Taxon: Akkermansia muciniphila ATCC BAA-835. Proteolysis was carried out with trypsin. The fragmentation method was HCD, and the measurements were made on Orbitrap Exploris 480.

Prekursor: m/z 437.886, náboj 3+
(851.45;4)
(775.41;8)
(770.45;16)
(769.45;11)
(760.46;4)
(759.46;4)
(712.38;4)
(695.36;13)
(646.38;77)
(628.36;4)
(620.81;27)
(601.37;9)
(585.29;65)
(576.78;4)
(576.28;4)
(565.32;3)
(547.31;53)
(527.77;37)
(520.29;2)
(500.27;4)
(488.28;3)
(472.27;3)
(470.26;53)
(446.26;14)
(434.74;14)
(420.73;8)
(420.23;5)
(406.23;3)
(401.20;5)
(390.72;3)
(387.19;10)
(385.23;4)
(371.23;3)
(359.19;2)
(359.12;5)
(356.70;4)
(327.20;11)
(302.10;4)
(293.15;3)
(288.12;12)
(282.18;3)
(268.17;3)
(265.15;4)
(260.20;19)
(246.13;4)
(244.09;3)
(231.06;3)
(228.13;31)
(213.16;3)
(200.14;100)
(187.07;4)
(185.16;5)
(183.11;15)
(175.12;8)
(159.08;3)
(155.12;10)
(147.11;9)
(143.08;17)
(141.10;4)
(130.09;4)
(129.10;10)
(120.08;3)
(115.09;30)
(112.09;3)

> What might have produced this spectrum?
AADDAGVFYARR - 99%

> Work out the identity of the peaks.
175.12	y(1) +R
565.32	y(4) +YAR
712.38	y(5) +F
356.70	y(5) 2+
406.23	y(6) 2+ +V
434.74	y(7) 2+ +G
470.26	y(8) 2+ +A
527.77	y(9) 2+ +D
585.29	y(10) 2+ +D
620.81	y(11) 2+ +A
143.08	b(2) +AA
385.23	y(3)-NH3
695.36	y(5)-NH3
851.45	y(7)-NH3
576.28	y(10)-H2O 2+
115.09	a(2)
244.09	internal-DAG
302.10	internal-ADD
359.12	internal-DDAG
112.09	Imm-R-NH3
120.08	Imm-F
576.78	y(10)-H2O 2+ M+1
Apparently also in the isolation window: NLVTGEIK (2+), giving y(1) 147.11, b(2) 228.13, y(2) 260.20, b(3) 327.20, y(4) 446.26, y(5) 547.31, y(6) 646.38, y(7) 759.46